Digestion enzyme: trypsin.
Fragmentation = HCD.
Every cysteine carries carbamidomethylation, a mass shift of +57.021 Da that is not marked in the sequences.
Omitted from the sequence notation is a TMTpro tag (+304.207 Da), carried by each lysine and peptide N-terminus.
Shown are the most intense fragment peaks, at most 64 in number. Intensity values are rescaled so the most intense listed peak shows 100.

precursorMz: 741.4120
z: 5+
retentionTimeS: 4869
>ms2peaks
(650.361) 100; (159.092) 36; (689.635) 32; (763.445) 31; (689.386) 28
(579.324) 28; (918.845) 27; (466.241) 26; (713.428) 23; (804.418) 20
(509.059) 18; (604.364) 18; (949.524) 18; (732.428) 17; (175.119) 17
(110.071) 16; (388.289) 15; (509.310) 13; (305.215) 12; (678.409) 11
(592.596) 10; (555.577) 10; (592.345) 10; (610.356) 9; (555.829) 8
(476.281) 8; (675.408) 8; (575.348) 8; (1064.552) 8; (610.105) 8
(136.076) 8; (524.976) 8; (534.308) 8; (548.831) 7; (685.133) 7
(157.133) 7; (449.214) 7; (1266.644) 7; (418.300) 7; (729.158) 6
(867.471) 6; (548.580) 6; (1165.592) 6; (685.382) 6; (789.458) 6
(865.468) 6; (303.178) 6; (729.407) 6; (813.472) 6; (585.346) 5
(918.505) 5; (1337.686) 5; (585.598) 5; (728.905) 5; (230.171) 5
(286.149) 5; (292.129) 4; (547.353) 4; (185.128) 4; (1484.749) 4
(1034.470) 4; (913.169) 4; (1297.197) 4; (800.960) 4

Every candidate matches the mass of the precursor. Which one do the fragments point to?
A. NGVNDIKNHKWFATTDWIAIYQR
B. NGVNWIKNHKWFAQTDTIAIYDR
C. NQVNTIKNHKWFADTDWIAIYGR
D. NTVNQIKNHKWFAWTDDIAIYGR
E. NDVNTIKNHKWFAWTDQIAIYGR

A, i.e. NGVNDIKNHKWFATTDWIAIYQR. A count of matched b and y ions gives 23 for A, 5 for B, 2 for C, 2 for D and 2 for E.

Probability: 99%
Explained peaks: 110.071 is imm H, 136.076 is imm Y, 157.133 is internal IA-CO, 159.092 is imm W, 175.119 is y1, 185.128 is internal IA, 286.149 is y2-NH3, 292.129 is internal YQ, 303.178 is y2, 305.215 is cleaved tag, 449.214 is y3-NH3, 466.241 is y3, 476.281 is b2, 534.308 is b9³⁺, 547.353 is a3, 575.348 is b3, 579.324 is y4, 650.361 is y5, 675.408 is b7²⁺, 678.409 is b10³⁺, 689.386 is b4, 732.428 is b8²⁺, 763.445 is y6, 789.458 is b12³⁺, 800.960 is b9²⁺, 804.418 is b5, 918.845 is b16³⁺, 949.524 is y7, 1064.552 is y8, 1165.592 is y9, 1266.644 is y10, 1337.686 is y11, 1484.749 is y12